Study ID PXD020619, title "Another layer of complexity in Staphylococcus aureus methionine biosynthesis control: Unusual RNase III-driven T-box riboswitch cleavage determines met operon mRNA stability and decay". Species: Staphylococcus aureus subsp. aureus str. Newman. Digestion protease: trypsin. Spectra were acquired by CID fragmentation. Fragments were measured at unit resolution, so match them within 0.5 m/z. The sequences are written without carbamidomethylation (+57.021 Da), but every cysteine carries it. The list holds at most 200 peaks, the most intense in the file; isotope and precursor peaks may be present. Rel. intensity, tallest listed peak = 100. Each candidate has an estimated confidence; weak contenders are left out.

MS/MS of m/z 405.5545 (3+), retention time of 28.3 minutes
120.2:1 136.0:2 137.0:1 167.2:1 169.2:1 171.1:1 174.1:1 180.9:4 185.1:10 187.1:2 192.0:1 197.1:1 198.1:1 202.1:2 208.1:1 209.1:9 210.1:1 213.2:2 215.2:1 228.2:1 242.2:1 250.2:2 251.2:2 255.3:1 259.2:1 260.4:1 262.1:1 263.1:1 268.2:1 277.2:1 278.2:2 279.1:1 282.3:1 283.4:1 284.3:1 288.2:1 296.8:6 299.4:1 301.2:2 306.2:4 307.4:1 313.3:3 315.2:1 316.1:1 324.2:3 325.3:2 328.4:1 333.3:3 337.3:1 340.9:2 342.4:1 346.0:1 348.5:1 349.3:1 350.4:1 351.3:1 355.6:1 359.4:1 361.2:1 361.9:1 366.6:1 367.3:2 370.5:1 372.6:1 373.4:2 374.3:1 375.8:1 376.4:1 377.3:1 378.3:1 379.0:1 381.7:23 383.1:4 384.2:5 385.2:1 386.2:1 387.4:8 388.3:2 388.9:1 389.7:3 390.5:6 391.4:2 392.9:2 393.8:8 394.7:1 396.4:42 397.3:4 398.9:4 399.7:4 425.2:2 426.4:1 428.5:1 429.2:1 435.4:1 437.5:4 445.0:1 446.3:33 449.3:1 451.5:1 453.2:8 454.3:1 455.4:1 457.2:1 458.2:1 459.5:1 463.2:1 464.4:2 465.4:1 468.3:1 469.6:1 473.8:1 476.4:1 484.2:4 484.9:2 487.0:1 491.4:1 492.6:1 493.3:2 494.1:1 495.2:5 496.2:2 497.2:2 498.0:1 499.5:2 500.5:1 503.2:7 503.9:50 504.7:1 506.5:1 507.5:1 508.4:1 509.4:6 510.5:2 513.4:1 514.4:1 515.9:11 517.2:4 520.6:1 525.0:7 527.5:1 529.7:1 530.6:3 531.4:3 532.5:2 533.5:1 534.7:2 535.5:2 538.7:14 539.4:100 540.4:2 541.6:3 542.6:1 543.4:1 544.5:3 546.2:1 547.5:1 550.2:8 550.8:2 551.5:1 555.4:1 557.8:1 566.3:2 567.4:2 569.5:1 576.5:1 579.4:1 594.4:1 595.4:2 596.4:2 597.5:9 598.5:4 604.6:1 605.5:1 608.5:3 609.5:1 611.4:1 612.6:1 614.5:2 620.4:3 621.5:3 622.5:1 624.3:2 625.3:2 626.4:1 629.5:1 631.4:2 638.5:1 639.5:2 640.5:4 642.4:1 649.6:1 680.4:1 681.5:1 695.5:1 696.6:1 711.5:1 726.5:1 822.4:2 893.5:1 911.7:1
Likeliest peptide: HADELNAIR[+10.0083]R[+10.0083] [very strong]
PTMs: a heavy SILAC label on R9 and a heavy SILAC label on R10 | Elemental formula: C37[13C]12H83N11[15N]8O16 | Protein's organism: Staphylococcus aureus | Order not fixed by the main ion series: N6-A7, I8-R9
Fragment assignments:
y1 185.1
y3 464.4
y6 2+ 381.7
y8 2+ 503.9
y9 2+ 539.4
b2 209.1
b3 324.2
b4 453.2
b5 566.3
b9 2+ 515.9
b3-H2O 306.2
y7 2+ or y3-H2O 446.3
b4 M+1 454.3
y3 M+1 465.4